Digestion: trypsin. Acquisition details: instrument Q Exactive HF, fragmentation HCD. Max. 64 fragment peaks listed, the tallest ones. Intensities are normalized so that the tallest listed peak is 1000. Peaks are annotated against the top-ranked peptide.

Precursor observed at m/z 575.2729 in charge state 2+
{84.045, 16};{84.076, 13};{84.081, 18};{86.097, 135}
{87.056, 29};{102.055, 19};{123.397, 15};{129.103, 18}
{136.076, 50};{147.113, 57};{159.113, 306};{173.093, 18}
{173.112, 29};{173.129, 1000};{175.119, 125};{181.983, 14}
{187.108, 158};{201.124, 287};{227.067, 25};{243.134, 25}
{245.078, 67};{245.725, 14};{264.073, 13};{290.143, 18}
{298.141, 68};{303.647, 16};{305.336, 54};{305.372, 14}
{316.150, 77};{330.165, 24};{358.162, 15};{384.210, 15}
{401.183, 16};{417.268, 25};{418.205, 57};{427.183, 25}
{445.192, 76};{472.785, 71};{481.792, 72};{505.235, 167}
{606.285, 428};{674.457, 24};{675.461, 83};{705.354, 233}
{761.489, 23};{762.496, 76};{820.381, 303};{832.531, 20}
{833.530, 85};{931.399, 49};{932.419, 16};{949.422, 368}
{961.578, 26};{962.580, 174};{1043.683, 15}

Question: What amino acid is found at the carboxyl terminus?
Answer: The residue is arginine (R).

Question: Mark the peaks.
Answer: 175.119 = y1, 290.143 = y2, 418.205 = y3, 505.235 = y4, 606.285 = y5, 303.647 = y5^2+, 705.354 = y6, 820.381 = y7, 949.422 = y8, 201.124 = b2, 330.165 = b3, 445.192 = b4, 401.183 = y3-NH3, 427.183 = b4-H2O, 173.129 = a2, 227.067 = internal-ED-H2O, 243.134 = internal-LE, 245.078 = internal-ED, 298.141 = internal-DVT-H2O, 316.150 = internal-DVT, 358.162 = internal-LED, 84.045 = immonium E-H2O, 86.097 = immonium L/I, 102.055 = immonium E

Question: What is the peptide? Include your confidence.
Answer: SLEDVTSQDR
Probability correct: 0.99

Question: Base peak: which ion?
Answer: The signal at m/z 173.129 corresponds to a2, namely the first 2 residues (SL), charge 1+, minus CO.

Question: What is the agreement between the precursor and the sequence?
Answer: Theoretical m/z = 575.2727, thus error = +0.3 ppm.